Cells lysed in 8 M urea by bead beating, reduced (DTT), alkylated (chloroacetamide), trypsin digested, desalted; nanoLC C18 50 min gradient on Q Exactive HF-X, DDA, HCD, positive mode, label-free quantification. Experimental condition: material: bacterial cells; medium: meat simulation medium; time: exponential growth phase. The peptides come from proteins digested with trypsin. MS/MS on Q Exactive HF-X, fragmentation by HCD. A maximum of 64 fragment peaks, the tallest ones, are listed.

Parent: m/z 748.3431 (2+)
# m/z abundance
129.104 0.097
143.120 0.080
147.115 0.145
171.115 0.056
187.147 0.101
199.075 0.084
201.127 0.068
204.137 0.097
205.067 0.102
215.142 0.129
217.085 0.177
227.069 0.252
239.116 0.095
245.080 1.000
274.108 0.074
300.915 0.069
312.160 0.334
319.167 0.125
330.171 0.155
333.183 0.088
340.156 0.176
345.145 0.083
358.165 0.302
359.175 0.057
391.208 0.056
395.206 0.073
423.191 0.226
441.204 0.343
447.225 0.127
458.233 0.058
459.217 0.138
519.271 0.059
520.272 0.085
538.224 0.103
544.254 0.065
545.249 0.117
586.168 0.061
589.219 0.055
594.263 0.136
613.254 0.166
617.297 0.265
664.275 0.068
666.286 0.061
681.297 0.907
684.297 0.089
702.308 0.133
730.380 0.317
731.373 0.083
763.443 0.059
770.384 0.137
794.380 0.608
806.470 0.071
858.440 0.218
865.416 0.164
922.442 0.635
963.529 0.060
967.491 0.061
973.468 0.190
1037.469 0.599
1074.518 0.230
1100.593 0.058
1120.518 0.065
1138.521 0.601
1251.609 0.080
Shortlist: {"EDITN(deam)GAISM(ox)NGEK": "high"}
Modifications: deamidation on N5 and oxidation on M10
Formula: C59H98N16O27S
Precursor error: +13.9 ppm
Matched intensity: 77%
Bond coverage: 11 of 13
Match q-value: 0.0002
Measured neutral mass: 1494.672 Da
Peak identities: 129.104: y1-H2O+, 147.115: y1+, 187.147: internal IT-CO, 201.127: internal IS, 215.142: internal IT, 217.085: a2+, 227.069: b2-H2O+, 245.080: b2+, 274.108: internal TN(deam)G, 330.171: a3+, 333.183: y3+, 340.156: b3-H2O+, 345.145: internal TN(deam)GA, 358.165: b3+, 441.204: b4-H2O+, 447.225: y4+, 459.217: b4+, 594.263: y5+, 613.254: b6-H2O+, 617.297: y12-H2O++, 664.275: y6-NH3+, 681.297: y6+, 684.297: b7-H2O+, 702.308: b7+, 730.380: y7-CH4SO+, 794.380: y7+, 858.440: y9-CH4SO+, 865.416: y8+, 922.442: y9+, 973.468: y10-CH4SO+, 1037.469: y10+, 1074.518: y11-CH4SO+, 1120.518: y11-H2O+, 1138.521: y11+, 1251.609: y12+